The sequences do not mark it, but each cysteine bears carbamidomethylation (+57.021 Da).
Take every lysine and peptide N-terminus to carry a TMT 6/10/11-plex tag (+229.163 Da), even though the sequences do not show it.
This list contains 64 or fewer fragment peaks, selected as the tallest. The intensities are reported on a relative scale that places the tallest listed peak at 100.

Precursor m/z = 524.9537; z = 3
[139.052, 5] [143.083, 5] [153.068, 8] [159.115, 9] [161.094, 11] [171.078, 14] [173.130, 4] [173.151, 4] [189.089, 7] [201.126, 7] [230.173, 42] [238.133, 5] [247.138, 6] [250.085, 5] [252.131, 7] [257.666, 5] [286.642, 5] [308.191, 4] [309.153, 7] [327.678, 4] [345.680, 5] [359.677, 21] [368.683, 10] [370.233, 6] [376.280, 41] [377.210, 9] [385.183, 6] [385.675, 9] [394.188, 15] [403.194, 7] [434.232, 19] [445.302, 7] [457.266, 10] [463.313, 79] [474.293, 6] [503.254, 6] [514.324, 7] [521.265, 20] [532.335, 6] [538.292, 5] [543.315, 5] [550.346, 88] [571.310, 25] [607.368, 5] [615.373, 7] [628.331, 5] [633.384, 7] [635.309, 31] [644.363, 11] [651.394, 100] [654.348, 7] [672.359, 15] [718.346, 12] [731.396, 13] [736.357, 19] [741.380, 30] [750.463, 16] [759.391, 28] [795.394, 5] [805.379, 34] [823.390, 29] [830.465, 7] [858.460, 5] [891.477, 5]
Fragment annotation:
ion	m/z
y1 +K	376.280
y2 +S	463.313
y3 +S	550.346
y4 +T	651.394
y5 +V	750.463
b1 +M(+15.99)	377.210
b2 +G	434.232
b3 +S	521.265
b4 +N	635.309
b5 +T	736.357
b6 +S	823.390
y2-H2O	445.302
y3-H2O	532.335
y4-H2O	633.384
b2-CH4SO	370.233
b3-CH4SO	457.266
b3-H2O	503.254
b4-CH4SO	571.310
b5-CH4SO	672.359
b5-H2O	718.346
b6-CH4SO	759.391
b6-H2O	805.379
b7-CH4SO	858.460
a6	795.394
internal TS-CO	161.094
internal TS-H2O	171.078
internal VT-CO	173.130
internal TS	189.089
internal VT	201.126
intact tag	230.173
Ranking:
1. M(+15.99)GSNTSVTSSK (prob. 99%)
Elemental formula: C58[13C]8H115N15[15N]2O24S
Calculated monoisotopic mass: 1571.8231 Da
Matched intensity: 73%
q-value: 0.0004
Taxon: Desulfitobacterium hafniense
Order taken from the database: none

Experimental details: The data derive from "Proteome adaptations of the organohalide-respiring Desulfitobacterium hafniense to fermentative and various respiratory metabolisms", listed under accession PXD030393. The biological material was derived from Desulfitobacterium hafniense DCB-2. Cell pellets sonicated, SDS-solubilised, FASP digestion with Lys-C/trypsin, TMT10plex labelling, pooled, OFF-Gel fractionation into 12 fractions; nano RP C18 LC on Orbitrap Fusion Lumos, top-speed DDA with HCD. Sample details: strain: DCB-2; material: cells; extract: OFF-Gel peptide fraction; fraction: 12. Cleaved with trypsin. Spectra were recorded on Orbitrap Fusion Lumos using HCD fragmentation.